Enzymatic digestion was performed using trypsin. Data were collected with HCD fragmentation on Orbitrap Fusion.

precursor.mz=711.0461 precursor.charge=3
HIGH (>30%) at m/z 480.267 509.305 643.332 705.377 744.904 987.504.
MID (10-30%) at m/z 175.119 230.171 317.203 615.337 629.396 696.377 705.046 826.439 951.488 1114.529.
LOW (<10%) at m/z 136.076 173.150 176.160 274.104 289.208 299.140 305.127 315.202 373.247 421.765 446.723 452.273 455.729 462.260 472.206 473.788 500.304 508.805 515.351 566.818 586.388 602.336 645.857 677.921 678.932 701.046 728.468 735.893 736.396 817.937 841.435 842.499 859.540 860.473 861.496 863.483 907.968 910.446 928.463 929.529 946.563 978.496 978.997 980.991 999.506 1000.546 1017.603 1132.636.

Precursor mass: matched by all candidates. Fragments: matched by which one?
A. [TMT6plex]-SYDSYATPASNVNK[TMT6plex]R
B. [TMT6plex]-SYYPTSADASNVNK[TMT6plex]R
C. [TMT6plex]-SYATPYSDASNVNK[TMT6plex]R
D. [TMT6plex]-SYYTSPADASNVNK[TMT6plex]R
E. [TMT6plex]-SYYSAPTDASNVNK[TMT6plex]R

[TMT6plex]-SYYPTSADASNVNK[TMT6plex]R, candidate B.

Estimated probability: 99%
Assigned peaks: 175.119 is y_1; 373.247 is y_4++; 859.540 is y_5; 946.563 is y_6; 473.788 is y_6++; 1017.603 is y_7; 509.305 is y_7++; 1132.636 is y_8; 566.818 is y_8++; 602.336 is y_9++; 645.857 is y_10++; 696.377 is y_11++; 744.904 is y_12++; 826.439 is y_13++; 907.968 is y_14++; 317.203 is b_1; 480.267 is b_2; 643.332 is b_3; 841.435 is b_5; 928.463 is b_6; 999.506 is b_7; 1114.529 is b_8; 978.997 is b_14++; 515.351 is y_2-NH3; 629.396 is y_3-NH3; 315.202 is y_3-NH3++; 728.468 is y_4-NH3; 842.499 is y_5-NH3; 929.529 is y_6-NH3; 500.304 is y_7-H2O++; 735.893 is y_12-H2O++; 736.396 is y_12-NH3++; 462.260 is b_2-H2O; 910.446 is b_6-H2O; 289.208 is a_1; 452.273 is a_2; 615.337 is a_3; 705.046 is prec-H2O+++; 705.377 is prec-NH3+++; 274.104 is int. SAD; 472.206 is int. PTSAD; 136.076 is immonium Y; 230.171 is tag ion